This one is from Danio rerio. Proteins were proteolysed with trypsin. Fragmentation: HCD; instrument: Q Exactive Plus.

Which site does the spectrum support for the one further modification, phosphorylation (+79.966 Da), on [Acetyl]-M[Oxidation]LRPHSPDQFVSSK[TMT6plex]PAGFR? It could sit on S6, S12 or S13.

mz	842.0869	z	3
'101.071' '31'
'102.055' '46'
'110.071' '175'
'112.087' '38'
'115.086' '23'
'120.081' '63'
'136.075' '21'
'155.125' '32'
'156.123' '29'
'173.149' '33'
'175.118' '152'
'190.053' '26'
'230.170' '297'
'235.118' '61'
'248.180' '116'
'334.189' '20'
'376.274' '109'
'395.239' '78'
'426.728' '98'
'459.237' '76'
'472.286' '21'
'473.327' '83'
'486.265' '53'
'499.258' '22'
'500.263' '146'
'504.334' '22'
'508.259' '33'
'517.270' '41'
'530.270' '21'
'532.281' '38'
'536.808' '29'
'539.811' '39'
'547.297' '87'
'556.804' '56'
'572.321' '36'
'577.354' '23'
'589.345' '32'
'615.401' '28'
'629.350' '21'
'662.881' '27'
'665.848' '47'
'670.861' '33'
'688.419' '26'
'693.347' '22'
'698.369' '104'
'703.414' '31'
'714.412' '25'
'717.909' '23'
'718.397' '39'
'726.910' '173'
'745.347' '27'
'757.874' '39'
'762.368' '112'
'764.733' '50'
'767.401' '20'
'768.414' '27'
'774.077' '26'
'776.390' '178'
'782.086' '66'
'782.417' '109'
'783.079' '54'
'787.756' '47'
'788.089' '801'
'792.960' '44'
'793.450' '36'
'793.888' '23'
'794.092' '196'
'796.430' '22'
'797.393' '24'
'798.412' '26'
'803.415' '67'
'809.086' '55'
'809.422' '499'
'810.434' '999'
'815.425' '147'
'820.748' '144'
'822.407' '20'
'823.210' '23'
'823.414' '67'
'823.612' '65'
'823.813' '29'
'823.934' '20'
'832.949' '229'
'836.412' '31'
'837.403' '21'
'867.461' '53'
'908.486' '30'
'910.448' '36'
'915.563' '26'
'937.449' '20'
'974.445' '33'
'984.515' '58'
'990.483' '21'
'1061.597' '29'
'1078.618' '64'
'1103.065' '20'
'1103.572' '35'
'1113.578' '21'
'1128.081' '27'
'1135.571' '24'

The peptide is [Acetyl]-M[Oxidation]LRPHS[Phospho]PDQFVSSK[TMT6plex]PAGFR, with the modification on S6. Localization to S6 is in line with y11 2+ at 726.910, y13 2+ at 832.949 and y8 at 1078.618; localization to S12 is not. y11 2+ at 726.910, y13 2+ at 832.949 and y8 at 1078.618 will fit S6 but will not fit S13.

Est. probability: 99%
Interpreted peaks:
809.42 precursor-H3PO4 3+
230.17 tag ion
832.95 y13 2+
110.07 imm H
726.91 y11 2+
175.12 y1
820.75 precursor-CH4SO 3+
762.37 b6-H3PO4
547.30 y5
395.24 b3-CH4SO
459.24 b3
1078.62 y8
120.08 imm F
984.52 y16-H3PO4 2+
867.46 y14-H3PO4 2+
539.81 y8 2+
718.40 y11-NH3 2+
112.09 imm R-NH3
974.45 b8-H3PO4
589.35 y9 2+
101.07 imm Q
836.41 precursor-NH3 3+
1061.60 y8-NH3
662.88 y10 2+
190.05 b1
717.91 y11-H2O 2+
693.35 b5
629.35 b5-CH4SO
530.27 y5-NH3